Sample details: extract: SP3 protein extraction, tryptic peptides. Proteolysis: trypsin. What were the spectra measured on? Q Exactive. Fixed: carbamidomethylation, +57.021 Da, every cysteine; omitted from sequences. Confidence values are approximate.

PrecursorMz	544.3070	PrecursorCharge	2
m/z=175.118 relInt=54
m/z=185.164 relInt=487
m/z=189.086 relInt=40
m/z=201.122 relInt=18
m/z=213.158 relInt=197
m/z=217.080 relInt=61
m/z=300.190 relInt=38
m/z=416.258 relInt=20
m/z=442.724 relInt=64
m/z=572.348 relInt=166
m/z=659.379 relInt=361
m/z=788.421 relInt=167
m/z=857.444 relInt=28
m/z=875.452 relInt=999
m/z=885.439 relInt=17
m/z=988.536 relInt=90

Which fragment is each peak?
| m/z | ion |
|---|---|
| 175.118 | y1 |
| 185.164 | a2 |
| 189.086 | SE-CO internal |
| 201.122 | LS internal |
| 213.158 | b2 |
| 217.080 | SE internal |
| 300.190 | b3 |
| 416.258 | y3 |
| 572.348 | y5 |
| 659.379 | y6 |
| 788.421 | y7 |
| 857.444 | y8-H2O |
| 875.452 | y8 |
| 988.536 | y9 |

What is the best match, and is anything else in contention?
VLSESGVQLR
Reliability: near certain

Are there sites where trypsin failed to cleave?
No.